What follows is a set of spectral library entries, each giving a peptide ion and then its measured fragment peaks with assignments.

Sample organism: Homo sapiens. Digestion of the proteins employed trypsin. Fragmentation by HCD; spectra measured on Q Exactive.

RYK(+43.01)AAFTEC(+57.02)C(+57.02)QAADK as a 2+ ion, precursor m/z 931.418
120.081 4 immonium F
129.102 27 y1-H2O
130.086 23 y1-NH3
133.043 19 immonium C(cam)
147.112 35 y1
157.108 4
178.064 11
226.118 8
244.128 8 y2-H2O
245.111 4 y2-NH3
262.139 43 y2
289.095 11 int. C(+57.02)Q
320.171 4 b2
321.068 5 int. C(+57.02)C(+57.02)
333.176 38 y3
338.095 4
360.131 5 int. C(+57.02)QA
404.213 32 y4
432.227 4 b7-H2O^2
449.126 10 int. C(+57.02)C(+57.02)Q
491.267 7 b3
496.750 9 b8-H2O^2
505.754 4 b8^2
514.264 5 y5-H2O
515.246 8 y5-NH3
532.271 7 y5
562.305 9 b4
585.772 4 b9^2
590.343 4
605.350 4 a5
633.345 18 b5
692.299 8 y6
737.407 4
743.830 4
752.421 6 a6
756.824 4 b12-NH3^2
763.386 4 b6-NH3
765.333 8 b12^2
780.414 24 b6
836.864 11
837.354 11
852.326 10 y7
864.426 5 b7-NH3
881.461 13 b7
900.909 6
901.405 17
909.915 100
914.391 4
922.411 4 precursor-H2O^2
922.905 37 precursor-NH3^2
967.497 8
981.373 4 y8
993.481 5 b8-NH3
1010.503 27 b8
1079.525 4
1082.418 5 y9
1170.533 11 b9
1330.564 5 b10
1415.607 4
1458.631 6 b11
1501.668 3 a12
1529.668 6 b12
1600.700 4 b13
1716.724 4
How sure: fairly confident